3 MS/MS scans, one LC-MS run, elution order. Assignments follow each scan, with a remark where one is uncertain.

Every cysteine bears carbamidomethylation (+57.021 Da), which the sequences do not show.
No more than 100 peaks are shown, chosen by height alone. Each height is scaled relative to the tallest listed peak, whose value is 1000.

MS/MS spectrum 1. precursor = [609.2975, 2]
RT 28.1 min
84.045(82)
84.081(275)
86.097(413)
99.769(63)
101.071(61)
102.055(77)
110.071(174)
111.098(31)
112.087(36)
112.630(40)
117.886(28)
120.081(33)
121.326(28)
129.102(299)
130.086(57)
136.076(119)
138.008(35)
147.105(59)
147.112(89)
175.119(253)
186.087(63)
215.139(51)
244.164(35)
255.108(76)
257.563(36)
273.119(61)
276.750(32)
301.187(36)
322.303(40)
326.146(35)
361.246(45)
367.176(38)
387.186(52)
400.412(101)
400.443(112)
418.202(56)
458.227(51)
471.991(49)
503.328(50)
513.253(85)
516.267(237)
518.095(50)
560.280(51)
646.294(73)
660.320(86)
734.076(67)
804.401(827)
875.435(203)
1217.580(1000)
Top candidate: unidentified

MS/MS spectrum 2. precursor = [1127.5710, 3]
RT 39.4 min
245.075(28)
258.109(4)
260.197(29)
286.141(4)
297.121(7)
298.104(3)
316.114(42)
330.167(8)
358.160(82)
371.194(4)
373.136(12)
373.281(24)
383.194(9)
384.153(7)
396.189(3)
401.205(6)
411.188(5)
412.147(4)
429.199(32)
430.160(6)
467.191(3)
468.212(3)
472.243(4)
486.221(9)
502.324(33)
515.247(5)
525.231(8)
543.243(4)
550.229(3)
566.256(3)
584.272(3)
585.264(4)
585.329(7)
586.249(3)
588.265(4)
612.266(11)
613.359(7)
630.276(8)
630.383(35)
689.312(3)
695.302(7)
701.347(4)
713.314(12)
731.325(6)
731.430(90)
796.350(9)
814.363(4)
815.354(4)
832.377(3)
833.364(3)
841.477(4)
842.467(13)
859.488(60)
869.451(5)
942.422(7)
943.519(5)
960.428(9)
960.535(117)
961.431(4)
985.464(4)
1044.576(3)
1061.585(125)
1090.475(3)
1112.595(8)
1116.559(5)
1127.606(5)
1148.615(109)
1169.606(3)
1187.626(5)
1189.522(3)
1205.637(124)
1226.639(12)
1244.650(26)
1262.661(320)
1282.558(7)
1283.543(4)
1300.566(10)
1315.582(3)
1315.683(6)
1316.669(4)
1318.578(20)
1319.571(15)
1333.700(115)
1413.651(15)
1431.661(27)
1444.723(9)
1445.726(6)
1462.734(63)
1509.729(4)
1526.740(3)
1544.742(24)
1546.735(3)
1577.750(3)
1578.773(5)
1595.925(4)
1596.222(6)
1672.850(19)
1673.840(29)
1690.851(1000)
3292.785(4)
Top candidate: no confident match

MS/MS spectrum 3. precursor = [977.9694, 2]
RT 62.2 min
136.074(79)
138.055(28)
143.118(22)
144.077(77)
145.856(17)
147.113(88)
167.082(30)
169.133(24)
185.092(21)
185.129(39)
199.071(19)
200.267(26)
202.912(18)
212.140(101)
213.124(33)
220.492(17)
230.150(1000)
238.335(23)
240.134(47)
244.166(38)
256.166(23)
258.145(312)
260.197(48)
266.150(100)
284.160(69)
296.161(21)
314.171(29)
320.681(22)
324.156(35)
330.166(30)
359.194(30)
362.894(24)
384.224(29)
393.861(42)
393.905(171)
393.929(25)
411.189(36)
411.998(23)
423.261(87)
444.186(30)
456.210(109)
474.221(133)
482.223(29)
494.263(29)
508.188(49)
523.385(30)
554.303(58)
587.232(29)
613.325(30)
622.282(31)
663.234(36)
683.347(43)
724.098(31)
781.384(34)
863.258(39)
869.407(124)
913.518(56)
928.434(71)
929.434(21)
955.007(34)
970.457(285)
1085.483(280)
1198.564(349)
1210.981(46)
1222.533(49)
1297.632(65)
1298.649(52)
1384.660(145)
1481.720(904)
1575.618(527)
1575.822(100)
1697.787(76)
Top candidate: not identified

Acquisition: Source species: Schistosoma mansoni. Experimental condition: material: esophageal fragment; time: adult, 45 days after mouse infection. Enzymatic digestion was performed using trypsin.